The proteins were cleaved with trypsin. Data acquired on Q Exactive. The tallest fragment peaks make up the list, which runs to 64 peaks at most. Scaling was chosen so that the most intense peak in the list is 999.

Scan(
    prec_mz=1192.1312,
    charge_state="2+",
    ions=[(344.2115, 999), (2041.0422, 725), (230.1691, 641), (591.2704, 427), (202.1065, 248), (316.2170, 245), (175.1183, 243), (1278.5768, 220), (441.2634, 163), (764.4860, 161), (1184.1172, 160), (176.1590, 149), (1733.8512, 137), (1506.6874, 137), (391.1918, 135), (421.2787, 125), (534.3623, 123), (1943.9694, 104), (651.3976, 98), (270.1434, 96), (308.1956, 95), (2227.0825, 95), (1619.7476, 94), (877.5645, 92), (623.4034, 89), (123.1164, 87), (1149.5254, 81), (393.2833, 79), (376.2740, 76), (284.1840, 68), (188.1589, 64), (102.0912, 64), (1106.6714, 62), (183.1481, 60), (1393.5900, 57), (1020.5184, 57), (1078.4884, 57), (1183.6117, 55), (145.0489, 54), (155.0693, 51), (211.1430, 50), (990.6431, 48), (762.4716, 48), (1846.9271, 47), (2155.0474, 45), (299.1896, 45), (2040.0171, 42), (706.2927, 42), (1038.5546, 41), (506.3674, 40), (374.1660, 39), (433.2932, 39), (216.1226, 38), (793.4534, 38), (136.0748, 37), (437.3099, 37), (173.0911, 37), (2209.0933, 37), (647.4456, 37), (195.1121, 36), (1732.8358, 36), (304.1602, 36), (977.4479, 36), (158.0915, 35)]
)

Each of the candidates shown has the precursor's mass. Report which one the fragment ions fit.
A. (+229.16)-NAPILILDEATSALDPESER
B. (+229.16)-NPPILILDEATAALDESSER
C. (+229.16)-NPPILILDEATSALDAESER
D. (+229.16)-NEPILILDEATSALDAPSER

Choice C, (+229.16)-NPPILILDEATSALDAESER. Counting the matched b and y ions gives 6 for A, 19 for B, 21 for C and 6 for D.

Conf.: 0.99
Labelled peaks: 175.1183: y1; 304.1602: y2; 391.1918: y3; 591.2704: y5; 706.2927: y6; 977.4479: y9; 1078.4884: y10; 1149.5254: y11; 1278.5768: y12; 1393.5900: y13; 1506.6874: y14; 1619.7476: y15; 1732.8358: y16; 2040.0171: y19; 1020.5184: y19(2+); 344.2115: b1; 441.2634: b2; 651.3976: b4; 764.4860: b5; 877.5645: b6; 990.6431: b7; 2209.0933: b19; 158.0915: y1-17; 374.1660: y3-17; 316.2170: a1; 623.4034: a4; 1183.6117: precursor-17(2+); 173.0911: AT internal; 183.1481: PI-28 internal; 195.1121: PP internal; 211.1430: PI internal; 308.1956: PPI internal; 421.2787: PPIL internal; 437.3099: PILI internal; 534.3623: PPILI internal; 647.4456: PPILIL internal; 230.1691: cleaved tag